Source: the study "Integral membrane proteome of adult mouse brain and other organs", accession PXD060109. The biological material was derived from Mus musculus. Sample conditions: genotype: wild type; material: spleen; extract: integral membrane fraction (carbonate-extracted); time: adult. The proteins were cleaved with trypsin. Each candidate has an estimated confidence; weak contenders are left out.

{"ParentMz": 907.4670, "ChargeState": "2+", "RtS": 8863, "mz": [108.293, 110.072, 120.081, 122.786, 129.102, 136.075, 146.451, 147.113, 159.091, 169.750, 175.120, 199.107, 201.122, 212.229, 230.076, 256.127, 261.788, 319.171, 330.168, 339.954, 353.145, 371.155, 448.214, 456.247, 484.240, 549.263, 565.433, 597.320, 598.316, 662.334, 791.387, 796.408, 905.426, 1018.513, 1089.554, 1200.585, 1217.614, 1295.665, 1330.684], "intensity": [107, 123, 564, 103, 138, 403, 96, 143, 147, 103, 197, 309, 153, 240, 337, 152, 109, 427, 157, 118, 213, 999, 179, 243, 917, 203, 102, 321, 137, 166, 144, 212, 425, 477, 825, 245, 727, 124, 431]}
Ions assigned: 175.120 y1 +R, 319.171 y3 +SG, 448.214 y4 +E, 549.263 y5 +T, 662.334 y6 +I, 791.387 y7 +E, 905.426 y8 +N, 1018.513 y9 +L, 1089.554 y10 +A, 1217.614 y11 +Q, 1330.684 y12 +L, 199.107 b2 +[Formyl]-LG, 256.127 b3 +G, 371.155 b4 +D, 484.240 b5 +L, 597.320 b6 +L, 796.408 b8 +QA, 1200.585 y11-17, 353.145 b4-18, 456.247 a5, 230.076 int(GGD)
Match: [Formyl]-LGGDLLQALNEITESGR (strong)
Modified residues: formylation on the N-terminus
Elemental formula: C76H128N22O29
Calculated monoisotopic mass: 1812.9218 Da
Cleavages seen: 14 of 16
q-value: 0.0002
Protein: Integrin beta-2 (Itgb2, P11835)
Residues: 150-166
Taxon: Mus musculus
Precursor neutral mass: 1812.919 Da
Residues the ladder does not order: L1-G2, S15-G16